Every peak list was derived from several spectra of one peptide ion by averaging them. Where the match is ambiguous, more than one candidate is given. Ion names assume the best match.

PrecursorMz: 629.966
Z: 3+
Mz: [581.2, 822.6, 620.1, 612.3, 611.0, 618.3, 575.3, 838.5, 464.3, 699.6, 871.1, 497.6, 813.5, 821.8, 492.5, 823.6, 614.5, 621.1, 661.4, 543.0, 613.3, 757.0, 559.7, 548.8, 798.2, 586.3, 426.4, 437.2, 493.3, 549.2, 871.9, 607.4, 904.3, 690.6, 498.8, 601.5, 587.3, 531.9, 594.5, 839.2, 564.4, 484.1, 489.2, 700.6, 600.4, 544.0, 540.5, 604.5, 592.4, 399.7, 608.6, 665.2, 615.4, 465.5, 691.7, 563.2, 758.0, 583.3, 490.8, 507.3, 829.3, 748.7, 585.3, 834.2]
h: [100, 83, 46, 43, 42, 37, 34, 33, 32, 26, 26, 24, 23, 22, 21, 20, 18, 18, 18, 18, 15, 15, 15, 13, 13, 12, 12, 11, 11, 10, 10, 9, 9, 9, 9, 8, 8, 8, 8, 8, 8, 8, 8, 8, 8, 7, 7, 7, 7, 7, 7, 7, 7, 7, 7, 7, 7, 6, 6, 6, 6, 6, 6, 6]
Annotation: y8++ 399.7, y5 489.2, y10++ 549.2, y15+++ 581.2, b9++ 614.5, y11++ 618.3, y7 661.4, y12++ 699.6, y13++ 757.0, y14++ 822.6, y15++ 871.1, b7 904.3
Candidate: FPMDYHIWHTAPSTGK, 99%
Formula: C88H122N22O23S
Backbone bonds with an ion: 10 of 15
From protein: Uba3-binding protein but2 (but2, P87167)
Position in protein: 63-78
Organism: Schizosaccharomyces pombe

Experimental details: Source species: Schizosaccharomyces pombe. Fragmentation used: CID. Fragment m/z values are accurate only to about 0.5.